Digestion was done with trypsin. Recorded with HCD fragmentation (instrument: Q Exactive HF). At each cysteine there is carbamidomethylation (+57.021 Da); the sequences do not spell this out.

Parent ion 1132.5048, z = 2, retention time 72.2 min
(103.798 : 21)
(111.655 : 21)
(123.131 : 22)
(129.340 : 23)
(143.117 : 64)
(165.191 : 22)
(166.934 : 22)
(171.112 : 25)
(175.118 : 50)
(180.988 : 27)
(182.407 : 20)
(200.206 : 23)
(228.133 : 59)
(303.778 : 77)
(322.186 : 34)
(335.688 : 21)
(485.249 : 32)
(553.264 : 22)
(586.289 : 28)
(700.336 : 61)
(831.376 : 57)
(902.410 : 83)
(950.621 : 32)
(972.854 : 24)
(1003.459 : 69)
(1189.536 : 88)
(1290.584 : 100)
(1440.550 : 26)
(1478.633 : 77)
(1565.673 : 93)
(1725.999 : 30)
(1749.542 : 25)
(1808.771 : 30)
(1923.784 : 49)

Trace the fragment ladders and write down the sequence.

The neutral mass calculated from the precursor m/z 1132.5048 and charge 2+ is 2262.995 Da.

y ions in order from the C-terminus, measured from water plus a proton (19.018):
y1 175.118: +156.100 = R
y2 322.186: +147.068 = F
y3 485.249: +163.063 = Y
y4 586.289: +101.040 = T
y5 700.336: +114.047 = N
y6 831.376: +131.040 = M
y7 902.410: +71.034 = A
y8 1003.459: +101.049 = T
y9 1189.536: +186.077 = W
y10 1290.584: +101.048 = T
y12 1478.633: +188.049 = a gap that could be G + M
y13 1565.673: +87.040 = S
y15 1808.771: +243.098 = a gap that could be D + Q, or E + N, or G + W
y16 1923.784: +115.013 = D
Subtracting the last y ion from MH+: 340.22 = an open gap

The b-ion series, read from the N-terminus, with a start of 1.007 (one proton):
b2 171.112: +170.105 = a gap that could be A + V, or G + L/I
b3 228.133: +57.021 = G

Joining the ladders at b 228.133 and y 1923.784: 113.09 = L/I

These steps get as far as (170.105 Da)GLD(243.098 Da)S(188.049 Da)TWTAMNTYFR, leaving the gaps open. I and L are not distinguished.

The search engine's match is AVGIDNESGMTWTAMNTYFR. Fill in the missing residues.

AV weighs 170.106, for the gap of 170.105.
NE weighs 243.086, for the gap of 243.098.
GM weighs 188.062, for the gap of 188.049.
Total: 2263.004 Da calculated, 2262.995 Da from the precursor.

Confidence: 99%
Peak assignments: 143.117: a(2), 171.112: b(2), 175.118: y(1), 228.133: b(3), 322.186: y(2), 485.249: y(3), 553.264: b(6)-NH3, 586.289: y(4), 700.336: y(5), 831.376: y(6), 902.410: y(7), 1003.459: y(8), 1189.536: y(9), 1290.584: y(10), 1478.633: y(12), 1565.673: y(13), 1808.771: y(15), 1923.784: y(16)